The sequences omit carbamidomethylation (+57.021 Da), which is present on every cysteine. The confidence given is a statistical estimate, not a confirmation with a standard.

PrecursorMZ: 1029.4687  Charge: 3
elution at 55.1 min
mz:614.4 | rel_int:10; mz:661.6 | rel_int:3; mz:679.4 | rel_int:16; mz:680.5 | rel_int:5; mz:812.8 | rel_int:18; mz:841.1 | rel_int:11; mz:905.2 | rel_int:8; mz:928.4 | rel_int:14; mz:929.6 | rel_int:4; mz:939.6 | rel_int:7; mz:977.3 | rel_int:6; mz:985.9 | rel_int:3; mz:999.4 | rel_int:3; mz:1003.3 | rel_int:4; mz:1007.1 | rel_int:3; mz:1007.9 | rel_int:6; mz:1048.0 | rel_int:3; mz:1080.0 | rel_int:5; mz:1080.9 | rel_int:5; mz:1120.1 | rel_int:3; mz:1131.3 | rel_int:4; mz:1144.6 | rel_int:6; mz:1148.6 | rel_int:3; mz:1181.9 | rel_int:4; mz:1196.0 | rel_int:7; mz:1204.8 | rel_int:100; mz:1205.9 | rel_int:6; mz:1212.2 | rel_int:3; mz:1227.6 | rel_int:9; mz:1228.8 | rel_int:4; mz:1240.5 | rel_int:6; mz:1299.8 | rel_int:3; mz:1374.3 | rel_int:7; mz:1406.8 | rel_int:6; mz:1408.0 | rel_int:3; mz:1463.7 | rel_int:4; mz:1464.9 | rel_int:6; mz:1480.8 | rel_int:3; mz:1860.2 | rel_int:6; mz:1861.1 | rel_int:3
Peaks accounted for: 614.4 (y13^2+) | 679.4 (b8) | 680.5 (b8 M+1) | 812.8 (y17^2+) | 841.1 (y18^2+) | 928.4 (y10) | 929.6 (y10 M+1) | 1080.0 (b23^2+) | 1204.8 (y25^2+) | 1227.6 (y13) | 1406.8 (b15) | 1463.7 (b16)
Sequences that fit: {"GLP(ox)GPP(ox)GAP(ox)GPQGFQGPP(ox)GEP(ox)GEPGGSGP(ox)MGPR": "long shot", "GLP(ox)GPP(ox)GAP(ox)GPQGFQGP(ox)PGEP(ox)GEP(ox)GGSGPMGPR": "long shot"}

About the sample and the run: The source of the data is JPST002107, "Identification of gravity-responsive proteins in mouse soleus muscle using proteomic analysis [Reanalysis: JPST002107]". Biological source: Mus musculus. Experimental condition: strain: C57BL/6J; material: soleus muscle; treatment: hypergravity. The proteins had been digested by trypsin. Mass spectrometer: LTQ Orbitrap Elite. Fragments were measured at unit resolution, so match them within 0.5 m/z.